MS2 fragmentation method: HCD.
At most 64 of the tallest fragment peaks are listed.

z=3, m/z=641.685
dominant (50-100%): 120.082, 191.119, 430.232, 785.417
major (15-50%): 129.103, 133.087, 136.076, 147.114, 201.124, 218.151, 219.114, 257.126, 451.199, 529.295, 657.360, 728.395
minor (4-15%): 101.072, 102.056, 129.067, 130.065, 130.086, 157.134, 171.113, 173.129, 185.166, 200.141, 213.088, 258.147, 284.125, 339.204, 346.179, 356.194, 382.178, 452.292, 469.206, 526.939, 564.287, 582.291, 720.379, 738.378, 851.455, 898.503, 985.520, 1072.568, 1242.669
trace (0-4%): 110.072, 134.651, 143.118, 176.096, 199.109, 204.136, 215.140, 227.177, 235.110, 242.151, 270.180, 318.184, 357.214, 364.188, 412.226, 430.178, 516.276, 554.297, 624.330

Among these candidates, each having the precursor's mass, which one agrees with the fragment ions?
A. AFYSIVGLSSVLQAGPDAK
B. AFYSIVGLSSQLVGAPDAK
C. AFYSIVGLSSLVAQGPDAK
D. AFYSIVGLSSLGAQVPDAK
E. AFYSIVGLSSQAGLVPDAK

AFYSIVGLSSLGAQVPDAK, listed as D.

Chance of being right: 99%
Identified fragments: y1+ at 147.114, y2+ at 218.151, y4+ at 430.232, y5+ at 529.295, y6+ at 657.360, y7+ at 728.395, y8+ at 785.417, y9+ at 898.503, y10+ at 985.520, y11+ at 1072.568, y13+ at 1242.669, b2+ at 219.114, b3+ at 382.178, b4+ at 469.206, b5+ at 582.291, b7+ at 738.378, b8+ at 851.455, y1-H2O+ at 129.103, y1-NH3+ at 130.086, y2-H2O+ at 200.141, y2-NH3+ at 201.124, y4-H2O+ at 412.226, y7-NH3++ at 356.194, b4-H2O+ at 451.199, b5-H2O+ at 564.287, b7-H2O+ at 720.379, a2+ at 191.119, a5+ at 554.297, GA internal at 129.067, GL-CO internal at 143.118, GL internal at 171.113, PD internal at 213.088, LGA internal at 242.151, GAQ internal at 257.126, GLS internal at 258.147, IVG internal at 270.180, PDA internal at 284.125, YSI-H2O internal at 346.179, SIVG internal at 357.214, YSI internal at 364.188, Imm-Q at 101.072, Imm-F at 120.082, Imm-Y at 136.076